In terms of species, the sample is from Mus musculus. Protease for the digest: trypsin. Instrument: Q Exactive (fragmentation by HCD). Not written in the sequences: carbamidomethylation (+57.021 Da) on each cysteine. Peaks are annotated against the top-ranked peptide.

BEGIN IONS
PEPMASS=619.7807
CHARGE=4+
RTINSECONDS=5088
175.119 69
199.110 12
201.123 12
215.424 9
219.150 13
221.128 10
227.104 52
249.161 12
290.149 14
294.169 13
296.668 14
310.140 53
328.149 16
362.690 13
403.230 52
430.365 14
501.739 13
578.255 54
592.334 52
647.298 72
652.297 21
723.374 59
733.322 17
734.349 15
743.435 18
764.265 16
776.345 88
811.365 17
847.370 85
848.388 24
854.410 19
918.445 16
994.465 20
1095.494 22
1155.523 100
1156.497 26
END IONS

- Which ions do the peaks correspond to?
    175.119 y1 +R
  290.149 y2 +D
  403.230 y3 +I
  647.298 y5 +ED
  776.345 y6 +E
  847.370 y7 +A
  994.465 y8 +F
  1095.494 y9 +T
  294.169 b2 +RH
  592.334 b5 +LAN
  296.668 b5 2+
  723.374 b6 +M
  854.410 b7 +M
  1155.523 b10 +GED
  578.255 b10 2+
  652.297 y11-H2O 2+
  733.322 b13-NH3 2+
  227.104 int. PE
  310.140 int. PET-H2O
  328.149 int. PET

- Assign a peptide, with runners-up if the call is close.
  RHLANMMGEDPETFAEEDIDR [0.99]

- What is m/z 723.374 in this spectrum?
  That peak, m/z 723.374, is b6: the first 6 residues (RHLANM), charge 1+.

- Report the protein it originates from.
  Small ribosomal subunit protein uS9m (Mrps9, Q9D7N3), residues 86 to 106.

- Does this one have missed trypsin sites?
  After R1; 1 in total.